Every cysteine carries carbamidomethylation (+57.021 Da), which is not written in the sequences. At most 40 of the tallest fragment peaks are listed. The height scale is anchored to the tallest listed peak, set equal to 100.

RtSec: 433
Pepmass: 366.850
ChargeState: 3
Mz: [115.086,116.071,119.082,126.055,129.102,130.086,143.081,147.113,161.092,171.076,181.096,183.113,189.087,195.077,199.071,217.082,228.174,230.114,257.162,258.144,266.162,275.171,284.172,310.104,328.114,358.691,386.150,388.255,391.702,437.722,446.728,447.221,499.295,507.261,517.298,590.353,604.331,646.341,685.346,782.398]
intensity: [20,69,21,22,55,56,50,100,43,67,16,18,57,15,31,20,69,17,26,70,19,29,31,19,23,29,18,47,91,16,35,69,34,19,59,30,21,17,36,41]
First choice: STQPCQLHK
Conf.: 99%
Mods: only the fixed ones; Backbone bonds with an ion: 5 of 8; Protein: NPC intracellular cholesterol transporter 2 (NPC2, F7CIW5); Location: 43-51; Taxon: Equus caballus; Neutral mass: 1097.528 Da; Cleavage: one end was not made by the enzyme
Interpreted peaks: y1 147.113; y2 284.172; y5 685.346; y6 782.398; y6^2 391.702; b2 189.087; y1-18 129.102; y1-17 130.086; y2-18 266.162; y7-17^2 447.221; b2-18 171.076; a2 161.092; internal QPC 386.150

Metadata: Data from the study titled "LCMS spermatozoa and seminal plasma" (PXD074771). The sample was sourced from Equus caballus. Recorded for this sample: material: spermatozoa (semen pellet). The sample was digested using trypsin. Fragmentation: HCD; instrument: Q Exactive HF.